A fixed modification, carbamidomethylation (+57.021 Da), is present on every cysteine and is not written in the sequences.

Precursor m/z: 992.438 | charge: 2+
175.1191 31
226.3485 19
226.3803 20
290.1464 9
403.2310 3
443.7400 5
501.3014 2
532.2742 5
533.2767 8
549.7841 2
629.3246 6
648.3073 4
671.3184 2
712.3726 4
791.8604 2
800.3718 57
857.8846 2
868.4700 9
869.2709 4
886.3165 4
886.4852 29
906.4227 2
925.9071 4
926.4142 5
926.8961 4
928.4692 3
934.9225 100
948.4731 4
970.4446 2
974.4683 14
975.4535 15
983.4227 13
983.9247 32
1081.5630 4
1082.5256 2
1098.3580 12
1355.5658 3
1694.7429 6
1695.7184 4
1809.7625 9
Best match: DGPDGNSNEPDTRPLEDR - confident, 99%
PTMs: none
Elemental formula: C78H122N26O35
Explained intensity: 72%
Bonds covered: 11 of 17
Protein: A-kinase anchor protein 13 (AKAP13, Q12802)
Protein positions: 826-843
Organism: Homo sapiens
Measured neutral mass: 1982.861 Da
Order not shown by the fragments: G5-S7, N8-E9, P10-D11, T12-R13, L15-E16
Assigned peaks: [(175.12, "y1"), (290.15, "y2"), (532.27, "y4"), (629.32, "y5"), (886.49, "y7"), (549.78, "y9++"), (671.32, "y11++"), (800.37, "y14++"), (857.88, "y15++"), (906.42, "y16++"), (934.92, "y17++"), (886.32, "b9"), (1355.57, "b13"), (1694.74, "b16"), (1809.76, "b17"), (868.47, "y7-H2O"), (791.86, "y14-NH3++"), (925.91, "y17-H2O++"), (926.41, "y17-NH3++"), (983.42, "precursor-H2O++"), (983.92, "precursor-NH3++")]

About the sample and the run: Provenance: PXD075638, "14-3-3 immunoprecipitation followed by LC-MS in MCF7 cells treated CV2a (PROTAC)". The sample was obtained from Homo sapiens. Conditions of this sample: strain: MCF7; material: cells; extract: pan-14-3-3 immunoprecipitation. Protein cleavage by trypsin. The fragmentation method was HCD, and the measurements were made on Orbitrap Exploris 480.